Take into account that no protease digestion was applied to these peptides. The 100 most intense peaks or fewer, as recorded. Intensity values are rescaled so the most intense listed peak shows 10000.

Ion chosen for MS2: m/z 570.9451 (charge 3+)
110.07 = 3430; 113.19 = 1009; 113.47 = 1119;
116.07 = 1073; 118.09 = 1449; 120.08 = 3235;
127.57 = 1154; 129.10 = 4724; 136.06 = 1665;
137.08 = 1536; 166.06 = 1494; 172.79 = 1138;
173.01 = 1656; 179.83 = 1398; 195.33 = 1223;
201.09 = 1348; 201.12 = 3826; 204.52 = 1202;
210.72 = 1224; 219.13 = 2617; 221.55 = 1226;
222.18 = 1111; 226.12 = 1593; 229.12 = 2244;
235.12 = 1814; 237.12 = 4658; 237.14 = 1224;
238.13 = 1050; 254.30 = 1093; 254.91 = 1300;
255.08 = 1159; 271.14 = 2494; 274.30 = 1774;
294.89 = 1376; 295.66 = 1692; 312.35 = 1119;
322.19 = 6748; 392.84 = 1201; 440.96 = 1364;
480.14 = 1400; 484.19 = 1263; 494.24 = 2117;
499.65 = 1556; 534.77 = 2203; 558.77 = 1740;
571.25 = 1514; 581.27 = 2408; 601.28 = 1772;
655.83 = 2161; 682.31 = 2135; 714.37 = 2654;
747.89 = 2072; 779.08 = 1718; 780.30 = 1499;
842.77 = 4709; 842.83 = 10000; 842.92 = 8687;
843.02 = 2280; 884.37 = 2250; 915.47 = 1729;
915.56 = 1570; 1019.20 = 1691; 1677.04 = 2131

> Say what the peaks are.
y(2) +FR 322.19, y(4) +GD 494.24, y(5) +S 581.27, y(6) +T 682.31, y(8) +SD 884.37, b(2) +DL 229.12, b(5) +EKD 601.28, b(6) +I 714.37, b(4)-NH3^2+ 235.12, a(2) 201.12, F immonium 120.08

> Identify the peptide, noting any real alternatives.
DLEKDIISDTSGDFR, probability 99%

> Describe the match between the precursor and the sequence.
The theoretical m/z is 570.9442, which gives an error of +1.6 ppm.